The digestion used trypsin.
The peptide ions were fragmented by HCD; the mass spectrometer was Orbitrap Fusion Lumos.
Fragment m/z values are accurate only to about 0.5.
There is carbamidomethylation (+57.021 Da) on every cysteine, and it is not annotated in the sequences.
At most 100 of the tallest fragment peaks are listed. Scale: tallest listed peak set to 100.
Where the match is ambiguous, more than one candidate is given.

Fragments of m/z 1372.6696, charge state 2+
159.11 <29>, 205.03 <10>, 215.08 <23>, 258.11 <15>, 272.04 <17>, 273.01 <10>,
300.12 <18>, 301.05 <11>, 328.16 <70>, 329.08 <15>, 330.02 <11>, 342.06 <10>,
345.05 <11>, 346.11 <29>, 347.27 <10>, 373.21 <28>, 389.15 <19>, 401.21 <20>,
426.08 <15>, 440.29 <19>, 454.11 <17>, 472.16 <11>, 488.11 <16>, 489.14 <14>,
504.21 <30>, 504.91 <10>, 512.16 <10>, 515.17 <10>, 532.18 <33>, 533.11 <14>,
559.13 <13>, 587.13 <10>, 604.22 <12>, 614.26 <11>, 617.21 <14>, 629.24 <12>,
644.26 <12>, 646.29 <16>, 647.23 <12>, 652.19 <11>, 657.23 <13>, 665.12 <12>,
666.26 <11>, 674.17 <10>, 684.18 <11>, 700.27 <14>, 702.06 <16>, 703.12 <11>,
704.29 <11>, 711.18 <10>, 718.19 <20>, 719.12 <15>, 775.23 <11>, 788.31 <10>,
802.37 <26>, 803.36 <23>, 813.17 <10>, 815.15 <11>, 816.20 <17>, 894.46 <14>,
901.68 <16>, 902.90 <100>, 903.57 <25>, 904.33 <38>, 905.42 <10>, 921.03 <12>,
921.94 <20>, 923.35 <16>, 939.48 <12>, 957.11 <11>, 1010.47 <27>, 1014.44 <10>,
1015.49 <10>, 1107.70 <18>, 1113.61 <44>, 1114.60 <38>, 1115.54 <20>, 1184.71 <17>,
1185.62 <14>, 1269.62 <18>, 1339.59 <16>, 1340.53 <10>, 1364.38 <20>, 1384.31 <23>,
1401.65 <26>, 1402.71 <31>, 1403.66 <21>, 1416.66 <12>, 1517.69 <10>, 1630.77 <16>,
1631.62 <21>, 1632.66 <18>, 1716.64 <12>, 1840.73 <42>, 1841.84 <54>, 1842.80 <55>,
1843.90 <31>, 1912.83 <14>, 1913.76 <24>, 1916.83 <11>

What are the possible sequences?
MTLWWDAPLNDGCAPITHYIIEK 0.99

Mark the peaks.
  389.15 y3
  802.37 y6
  903.57 y7
  1113.61 y9
  1184.71 y10
  1401.65 y12
  1630.77 y14
  1840.73 y16
  921.03 y16(2+)
  346.11 b3
  532.18 b4
  718.19 b5
  904.33 b7
  1631.62 b14
  1841.84 b16
  258.11 y2-H2O
  215.08 b2-H2O
  328.16 b3-H2O
  700.27 b5-H2O
  205.03 a2
  504.21 a4
  159.11 immonium W
  533.11 b4 13C
  905.42 b7 13C
  1114.60 y9 13C
  1185.62 y10 13C
  1632.66 b14 13C
  1842.80 b16 13C

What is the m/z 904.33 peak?
What appears at m/z 904.33 is b7, namely the first 7 residues (MTLWWDA), charge 1+.